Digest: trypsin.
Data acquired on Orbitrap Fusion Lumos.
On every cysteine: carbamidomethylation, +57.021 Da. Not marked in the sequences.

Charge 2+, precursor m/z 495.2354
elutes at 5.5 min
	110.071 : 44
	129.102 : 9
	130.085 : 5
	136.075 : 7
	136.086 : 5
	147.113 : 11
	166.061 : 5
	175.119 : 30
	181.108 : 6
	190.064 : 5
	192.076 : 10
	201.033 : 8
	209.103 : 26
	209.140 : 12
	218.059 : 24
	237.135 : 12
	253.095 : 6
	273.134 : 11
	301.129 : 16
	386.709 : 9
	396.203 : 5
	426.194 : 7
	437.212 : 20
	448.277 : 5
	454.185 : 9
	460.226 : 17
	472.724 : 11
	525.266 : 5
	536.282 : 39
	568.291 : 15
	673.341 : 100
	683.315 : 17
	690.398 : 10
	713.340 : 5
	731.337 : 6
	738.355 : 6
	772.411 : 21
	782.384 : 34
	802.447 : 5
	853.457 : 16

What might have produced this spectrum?
GCVHVFDR
Chance of being right: 99%

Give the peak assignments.
mz,ion
673.341,y5
110.071,immonium H
536.282,y4
175.119,y1
218.059,b2
772.411,y6
437.212,y3
237.135,internal VH
209.140,internal VH-CO
454.185,b4
386.709,y6++
426.194,a4
190.064,a2

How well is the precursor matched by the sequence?
Calc. m/z 495.2347, error +1.4 ppm.